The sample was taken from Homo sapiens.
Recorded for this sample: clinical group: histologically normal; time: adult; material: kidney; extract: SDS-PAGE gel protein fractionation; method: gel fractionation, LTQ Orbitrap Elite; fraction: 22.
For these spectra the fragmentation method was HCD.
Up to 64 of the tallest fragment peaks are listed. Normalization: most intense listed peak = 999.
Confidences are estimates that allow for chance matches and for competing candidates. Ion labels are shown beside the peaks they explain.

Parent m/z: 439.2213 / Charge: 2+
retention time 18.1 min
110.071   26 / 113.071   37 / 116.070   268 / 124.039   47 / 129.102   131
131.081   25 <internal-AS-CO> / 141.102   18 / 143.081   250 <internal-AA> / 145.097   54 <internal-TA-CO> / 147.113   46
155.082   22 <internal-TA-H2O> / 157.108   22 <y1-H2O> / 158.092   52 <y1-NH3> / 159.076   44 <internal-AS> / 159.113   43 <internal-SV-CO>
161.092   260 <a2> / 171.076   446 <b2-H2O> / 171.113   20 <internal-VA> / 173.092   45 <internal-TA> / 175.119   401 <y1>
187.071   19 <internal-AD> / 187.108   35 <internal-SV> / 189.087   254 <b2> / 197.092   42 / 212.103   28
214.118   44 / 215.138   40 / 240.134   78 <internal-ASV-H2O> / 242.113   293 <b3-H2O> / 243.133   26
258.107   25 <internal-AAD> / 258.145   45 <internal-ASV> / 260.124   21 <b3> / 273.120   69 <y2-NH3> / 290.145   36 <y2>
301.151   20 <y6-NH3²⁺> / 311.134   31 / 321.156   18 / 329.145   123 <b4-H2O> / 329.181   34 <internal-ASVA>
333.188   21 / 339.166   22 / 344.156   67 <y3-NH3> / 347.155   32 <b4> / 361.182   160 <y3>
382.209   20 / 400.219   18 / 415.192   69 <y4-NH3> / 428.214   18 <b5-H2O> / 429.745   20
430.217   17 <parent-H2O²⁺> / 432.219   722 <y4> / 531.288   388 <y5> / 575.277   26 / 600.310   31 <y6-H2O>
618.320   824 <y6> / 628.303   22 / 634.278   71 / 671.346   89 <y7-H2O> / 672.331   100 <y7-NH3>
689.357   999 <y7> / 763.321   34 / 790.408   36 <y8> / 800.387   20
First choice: STASVAADR (0.99)
Modifications: none
Calculated mass: 876.4301 Da
Explained intensity: 85%
Cleavages seen: 8 of 8
Protein match: Tubulointerstitial nephritis antigen (TINAG, Q9UJW2)
Protein's organism: Homo sapiens
Neutral mass: 876.428 Da